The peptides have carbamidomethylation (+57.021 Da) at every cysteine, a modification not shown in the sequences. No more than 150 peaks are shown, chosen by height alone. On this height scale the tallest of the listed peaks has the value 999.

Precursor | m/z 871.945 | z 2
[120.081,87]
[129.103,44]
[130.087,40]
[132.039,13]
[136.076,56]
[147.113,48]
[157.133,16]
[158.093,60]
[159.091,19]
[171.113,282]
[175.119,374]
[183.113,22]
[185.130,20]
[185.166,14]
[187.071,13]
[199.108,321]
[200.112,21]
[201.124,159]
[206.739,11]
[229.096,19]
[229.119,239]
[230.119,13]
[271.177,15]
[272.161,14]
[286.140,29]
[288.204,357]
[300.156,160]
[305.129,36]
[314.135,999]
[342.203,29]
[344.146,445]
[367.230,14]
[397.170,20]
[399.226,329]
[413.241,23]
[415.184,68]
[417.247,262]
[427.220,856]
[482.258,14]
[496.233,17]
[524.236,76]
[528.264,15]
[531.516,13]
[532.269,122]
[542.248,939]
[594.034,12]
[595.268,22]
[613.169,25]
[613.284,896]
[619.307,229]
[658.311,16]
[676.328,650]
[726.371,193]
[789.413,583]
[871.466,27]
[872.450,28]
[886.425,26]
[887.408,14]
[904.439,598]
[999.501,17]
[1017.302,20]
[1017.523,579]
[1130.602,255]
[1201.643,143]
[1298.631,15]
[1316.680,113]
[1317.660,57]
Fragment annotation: 175.119: y1, 288.204: y2, 417.247: y3, 532.269: y4, 619.307: y5, 676.328: y6, 789.413: y7, 904.439: y8, 1017.523: y9, 1130.602: y10, 1201.643: y11, 1316.680: y12, 199.108: b2, 314.135: b3, 427.220: b4, 542.248: b5, 613.284: b6, 726.371: b7, 158.093: y1-NH3, 271.177: y2-NH3, 658.311: y6-H2O, 886.425: y8-H2O, 887.408: y8-NH3, 524.236: b5-H2O, 595.268: b6-H2O, 171.113: a2, 286.140: a3, 399.226: a4, 157.133: internal AL-CO, 185.130: internal AL, 187.071: internal DA, 201.124: internal ID-CO, 229.119: internal ID, 300.156: internal LDA, 342.203: internal IDL, 344.146: internal DLD, 413.241: internal LDAL, 415.184: internal DLDA, 200.112: b2 M+1
Likeliest peptide: [Formyl]-GIDLDALLDLGSDELR
Assignment confidence: 90%
Not ruled out: none
Bond coverage: 14 of 15
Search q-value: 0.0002
Protein's organism: Sordaria macrospora
Residues the ladder does not order: G1-I2

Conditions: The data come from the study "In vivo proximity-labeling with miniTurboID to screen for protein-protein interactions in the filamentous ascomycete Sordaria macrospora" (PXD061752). organism=Sordaria macrospora. Experimental condition: material: mycelium, biotin affinity-enriched proteins; medium: Biomalt maize medium. Protease used: trypsin. The instrument in this experiment was Q Exactive HF. Where isotope peaks gave a fragment's charge, it was converted to its singly charged m/z.